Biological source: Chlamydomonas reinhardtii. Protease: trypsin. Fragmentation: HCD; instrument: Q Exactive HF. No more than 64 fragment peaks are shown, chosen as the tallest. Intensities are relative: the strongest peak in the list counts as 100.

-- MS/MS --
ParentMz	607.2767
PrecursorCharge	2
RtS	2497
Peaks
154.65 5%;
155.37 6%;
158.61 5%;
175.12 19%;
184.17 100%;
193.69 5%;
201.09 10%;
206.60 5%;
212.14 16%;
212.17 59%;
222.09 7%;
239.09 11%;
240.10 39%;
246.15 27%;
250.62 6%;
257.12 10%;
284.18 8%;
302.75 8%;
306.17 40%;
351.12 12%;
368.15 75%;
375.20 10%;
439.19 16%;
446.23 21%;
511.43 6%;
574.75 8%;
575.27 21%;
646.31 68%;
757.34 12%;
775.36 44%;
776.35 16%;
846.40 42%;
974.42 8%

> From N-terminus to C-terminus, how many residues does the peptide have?
11 amino acid residues.

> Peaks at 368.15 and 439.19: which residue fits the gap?
They sit 71.04 apart, and that matches alanine (A) (residue mass 71.04).

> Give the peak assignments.
- y1, 175.12
- y2, 246.15
- y3, 375.20
- y4, 446.23
- y5, 575.27
- y6, 646.31
- y7, 775.36
- y8, 846.40
- b2, 240.10
- b3, 368.15
- b4, 439.19
- y7-18, 757.34
- b2-18, 222.09
- b3-17, 351.12
- int AE, 201.09
- int QQ, 257.12

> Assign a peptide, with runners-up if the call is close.
(pyro)-QQQAEAEAEAR
Conf.: 0.99
Alternatives: none close

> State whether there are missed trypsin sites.
Count: 0.

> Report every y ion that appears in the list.
y1, y2, y3, y4, y5, y6, y7 and y8.

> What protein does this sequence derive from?
Uncharacterized protein (CHLRE_12g551100v5, A0A2K3D656), residues 136 to 146.

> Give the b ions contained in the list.
b2, b3 and b4.